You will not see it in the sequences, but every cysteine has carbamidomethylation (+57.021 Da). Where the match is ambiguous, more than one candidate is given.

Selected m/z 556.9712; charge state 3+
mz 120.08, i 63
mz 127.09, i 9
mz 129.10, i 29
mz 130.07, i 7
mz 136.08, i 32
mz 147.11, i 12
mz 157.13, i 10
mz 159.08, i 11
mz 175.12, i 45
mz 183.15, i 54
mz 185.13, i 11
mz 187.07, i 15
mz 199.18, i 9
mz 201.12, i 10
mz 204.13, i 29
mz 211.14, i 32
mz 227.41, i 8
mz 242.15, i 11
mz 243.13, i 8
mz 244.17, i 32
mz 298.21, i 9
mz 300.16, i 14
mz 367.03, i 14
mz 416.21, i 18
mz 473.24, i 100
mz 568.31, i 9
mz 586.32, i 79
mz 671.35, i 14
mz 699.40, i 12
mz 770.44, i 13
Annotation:
immonium F 120.08
y1-18 129.10
y1 147.11
int(AI-28) 157.13
a2 159.08
int(LP-28) 183.15
int(AI) 185.13
b2 187.07
y2 204.13
int(LP) 211.14
int(AII) 298.21
b3 300.16
y4 416.21
y5 473.24
y6-18 568.31
y6 586.32
y8 770.44
Plausible peptides:
* ADLPIFGGQAIIGPDGK (99%)
Molecular formula: C76H121N19O23
Error: +2.1 ppm
Share of listed intensity explained: 71%
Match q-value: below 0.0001
Source protein: Isoleucine--tRNA ligase (ileS, A1B835)
Taxon: Paracoccus denitrificans
Precursor neutral mass: 1667.892 Da
Residues whose order the peaks leave open: A1-D2, P4-Q9, A10-I11, P14-D15

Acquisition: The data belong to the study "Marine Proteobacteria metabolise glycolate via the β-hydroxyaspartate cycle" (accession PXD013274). Species of origin: Paracoccus denitrificans PD1222. Experimental condition: strain: PD1222; material: cells; time: mid-exponential phase; extract: SDS lysate, tryptic peptides (SP3). Digestion was done with trypsin. Instrument used: Q Exactive.